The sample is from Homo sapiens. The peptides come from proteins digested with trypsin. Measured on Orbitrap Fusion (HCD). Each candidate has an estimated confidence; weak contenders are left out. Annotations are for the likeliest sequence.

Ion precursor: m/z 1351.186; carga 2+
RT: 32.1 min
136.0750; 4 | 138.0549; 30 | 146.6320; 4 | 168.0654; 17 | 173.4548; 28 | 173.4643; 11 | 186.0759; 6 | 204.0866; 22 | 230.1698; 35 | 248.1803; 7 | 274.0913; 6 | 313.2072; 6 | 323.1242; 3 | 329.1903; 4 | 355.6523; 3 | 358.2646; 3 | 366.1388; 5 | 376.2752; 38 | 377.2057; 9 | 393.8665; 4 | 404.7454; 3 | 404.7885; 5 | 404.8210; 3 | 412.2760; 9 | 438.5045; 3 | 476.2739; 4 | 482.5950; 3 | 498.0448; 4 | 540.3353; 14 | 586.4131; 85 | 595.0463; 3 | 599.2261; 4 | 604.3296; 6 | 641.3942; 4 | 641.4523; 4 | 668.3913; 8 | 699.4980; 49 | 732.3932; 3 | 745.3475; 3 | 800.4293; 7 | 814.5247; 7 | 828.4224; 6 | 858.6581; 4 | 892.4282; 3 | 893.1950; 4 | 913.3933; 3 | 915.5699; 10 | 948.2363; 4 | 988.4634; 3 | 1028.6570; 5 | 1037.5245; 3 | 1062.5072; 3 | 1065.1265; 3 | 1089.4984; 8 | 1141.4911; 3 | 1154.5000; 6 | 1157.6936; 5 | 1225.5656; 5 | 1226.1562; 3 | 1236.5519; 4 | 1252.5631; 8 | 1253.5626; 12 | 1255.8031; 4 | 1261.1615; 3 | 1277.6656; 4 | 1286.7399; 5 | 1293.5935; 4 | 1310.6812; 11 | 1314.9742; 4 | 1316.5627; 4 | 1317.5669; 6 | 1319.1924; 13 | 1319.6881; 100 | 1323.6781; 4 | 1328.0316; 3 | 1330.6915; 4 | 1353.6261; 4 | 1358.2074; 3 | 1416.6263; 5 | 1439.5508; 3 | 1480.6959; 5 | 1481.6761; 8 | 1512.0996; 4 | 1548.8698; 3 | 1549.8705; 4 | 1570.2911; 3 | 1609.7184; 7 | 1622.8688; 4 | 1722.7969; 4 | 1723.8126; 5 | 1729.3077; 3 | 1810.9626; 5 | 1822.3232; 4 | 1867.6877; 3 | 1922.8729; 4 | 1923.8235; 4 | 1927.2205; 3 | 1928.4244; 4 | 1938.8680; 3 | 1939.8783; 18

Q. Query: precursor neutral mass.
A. Subtract 1.00728 from the m/z and multiply the result by 2: 2700.357 Da.

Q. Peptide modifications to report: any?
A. The answer is yes: a TMT 6/10/11-plex tag on the N-terminus, oxidation on M1, carbamidomethylation on C5, carbamidomethylation on C6 and a TMT 6/10/11-plex tag on K18.

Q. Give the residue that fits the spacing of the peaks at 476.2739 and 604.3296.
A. That is a gap of 128.0557, so it matches glutamine (Q) (residue mass 128.0586).

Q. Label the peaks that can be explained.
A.
136.0750  imm. Y
230.1698  tag ion
358.2646  y1-H2O
376.2752  y1
377.2057  b1
412.2760  b2-CH4SO
476.2739  b2
540.3353  b3-CH4SO
586.4131  y3
604.3296  b3
668.3913  b4-CH4SO
699.4980  y4
732.3932  b4
814.5247  y5
828.4224  b5-CH4SO
892.4282  b5
915.5699  y6
1028.6570  y7
1089.4984  b7-CH4SO
1157.6936  y8
1252.5631  b8-CH4SO
1286.7399  y9
1316.5627  b8
1317.5669  b8 isotope
1319.1924  precursor-CH4SO++
1548.8698  y11
1549.8705  y11 isotope
1609.7184  b11-CH4SO
1722.7969  b12-CH4SO
1723.8126  b12-CH4SO isotope
1938.8680  b14-CH4SO

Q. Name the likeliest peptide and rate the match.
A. [+229.1629]-M[+15.9949]VQQC[+57.0215]C[+57.0215]TYVEEITDLPIK[+229.1629], confident